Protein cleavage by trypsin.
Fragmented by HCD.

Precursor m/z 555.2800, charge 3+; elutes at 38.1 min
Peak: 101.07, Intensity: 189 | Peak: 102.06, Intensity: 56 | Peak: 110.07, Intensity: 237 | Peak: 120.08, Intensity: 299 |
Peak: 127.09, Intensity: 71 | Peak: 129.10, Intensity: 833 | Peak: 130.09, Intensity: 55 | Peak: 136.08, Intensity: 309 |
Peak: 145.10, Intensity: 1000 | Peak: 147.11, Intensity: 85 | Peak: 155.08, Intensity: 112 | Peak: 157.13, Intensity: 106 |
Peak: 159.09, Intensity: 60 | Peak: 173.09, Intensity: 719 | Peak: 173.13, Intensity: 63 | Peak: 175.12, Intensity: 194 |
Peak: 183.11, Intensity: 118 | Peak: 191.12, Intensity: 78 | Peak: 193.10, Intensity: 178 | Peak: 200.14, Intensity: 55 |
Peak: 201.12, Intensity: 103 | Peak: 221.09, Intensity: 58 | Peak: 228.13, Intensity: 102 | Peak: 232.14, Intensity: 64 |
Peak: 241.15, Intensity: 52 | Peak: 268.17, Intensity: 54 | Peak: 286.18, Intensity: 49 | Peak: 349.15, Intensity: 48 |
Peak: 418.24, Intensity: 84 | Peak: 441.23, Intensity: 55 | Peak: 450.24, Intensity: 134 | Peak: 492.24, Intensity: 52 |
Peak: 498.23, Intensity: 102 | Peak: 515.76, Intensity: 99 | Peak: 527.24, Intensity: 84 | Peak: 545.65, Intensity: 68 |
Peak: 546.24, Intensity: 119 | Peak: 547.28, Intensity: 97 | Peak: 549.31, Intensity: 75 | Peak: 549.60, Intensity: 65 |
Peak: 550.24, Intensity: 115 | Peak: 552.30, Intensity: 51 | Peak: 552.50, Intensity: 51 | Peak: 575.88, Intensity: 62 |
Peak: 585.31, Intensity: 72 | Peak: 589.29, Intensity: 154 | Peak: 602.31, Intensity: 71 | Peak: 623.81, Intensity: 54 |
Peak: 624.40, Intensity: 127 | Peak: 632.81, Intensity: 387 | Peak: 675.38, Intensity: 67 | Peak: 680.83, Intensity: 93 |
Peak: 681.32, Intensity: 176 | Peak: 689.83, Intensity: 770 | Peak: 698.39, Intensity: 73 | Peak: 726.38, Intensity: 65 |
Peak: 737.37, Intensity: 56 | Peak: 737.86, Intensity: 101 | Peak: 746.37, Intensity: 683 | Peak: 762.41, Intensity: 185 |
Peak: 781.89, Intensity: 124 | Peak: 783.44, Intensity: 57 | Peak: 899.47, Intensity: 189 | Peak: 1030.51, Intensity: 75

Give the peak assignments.
y1 +R	175.12
y4 +ATA	418.24
y5 +E	547.28
y6 +K	675.38
y7 +S	762.41
y8 +H	899.47
y8++	450.24
y9 +M	1030.51
y9++	515.76
y10++ +F	589.29
y11++ +S	632.81
y12++ +N	689.83
y13++ +L	746.37
y14++ +A	781.89
b2 +TA	173.09
b3 +L	286.18
y8-H2O++	441.23
y12-H2O++	680.83
y12-NH3++	681.32
y13-H2O++	737.37
y13-NH3++	737.86
b2-H2O	155.08
b3-H2O	268.17
a2	145.10
parent-NH3+++	549.60
int(LN-CO)	200.14
int(LN)	228.13
int(NSF)	349.15
Imm-E	102.06
Imm-H	110.07
Imm-F	120.08

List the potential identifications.
TALNSFMHSKEATAR (confidence 0.99)

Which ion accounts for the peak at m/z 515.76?
Identity of m/z 515.76: y9++ - the last 9 residues (MHSKEATAR), charge 2+.

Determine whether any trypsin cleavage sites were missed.
The peptide has 1, after K10.